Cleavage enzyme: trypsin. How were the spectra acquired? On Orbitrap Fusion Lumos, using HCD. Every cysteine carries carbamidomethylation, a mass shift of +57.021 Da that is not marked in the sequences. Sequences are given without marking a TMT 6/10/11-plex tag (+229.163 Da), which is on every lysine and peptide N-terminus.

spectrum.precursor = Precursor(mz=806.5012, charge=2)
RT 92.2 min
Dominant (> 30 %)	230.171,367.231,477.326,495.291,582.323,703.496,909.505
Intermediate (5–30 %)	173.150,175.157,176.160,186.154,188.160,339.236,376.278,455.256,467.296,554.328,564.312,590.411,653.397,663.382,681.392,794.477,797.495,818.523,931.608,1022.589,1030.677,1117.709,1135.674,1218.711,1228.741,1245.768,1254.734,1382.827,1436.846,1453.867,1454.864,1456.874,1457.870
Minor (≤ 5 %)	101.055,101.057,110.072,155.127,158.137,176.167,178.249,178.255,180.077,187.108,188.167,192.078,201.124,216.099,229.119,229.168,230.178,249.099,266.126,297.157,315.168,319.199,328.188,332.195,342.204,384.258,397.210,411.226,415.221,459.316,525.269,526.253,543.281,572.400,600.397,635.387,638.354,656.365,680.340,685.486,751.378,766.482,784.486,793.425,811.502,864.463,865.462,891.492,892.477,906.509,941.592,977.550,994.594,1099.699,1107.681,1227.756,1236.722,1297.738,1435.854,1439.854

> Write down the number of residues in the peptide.
10 residues long.

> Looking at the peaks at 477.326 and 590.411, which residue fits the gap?
The spacing of 113.085 matches leucine or isoleucine (L/I), whose residue mass is 113.084.

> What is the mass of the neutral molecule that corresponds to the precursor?
That works out to 1610.988 Da: (m/z − 1.00728) × 2.

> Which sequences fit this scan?
HQSVLDILTK - 99%

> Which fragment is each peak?
intact tag 230.171
b6 909.505
b1 367.231
y4 703.496
y2 477.326
b2 495.291
b3 582.323
y6 931.608
y3 590.411
y1 376.278
y8 1117.709
b7 1022.589
b4 681.392
y5 818.523
a1 339.236
y9 1245.768
b5 794.477
b8 1135.674
a4 653.397
y7 1030.677
y9-NH3 1228.741
prec-H2O^2 797.495
a2 467.296
b3-H2O 564.312
b4-H2O 663.382
a3 554.328
b6^2 455.256
b9-H2O 1218.711
y9-H2O 1227.756
a7 994.594
b6-NH3 892.477
int. SVLD 415.221
b9 1236.722
y8-H2O 1099.699
a5 766.482
imm. H 110.072
int. VLD 328.188
a8 1107.681
int. QSV 315.168
b6-H2O 891.492
int. LDI 342.204
int. QSV-H2O 297.157
int. QS 216.099
y4-H2O 685.486
y2-H2O 459.316
y3-H2O 572.400
int. LD 229.119
int. LD-CO 201.124
int. SV 187.108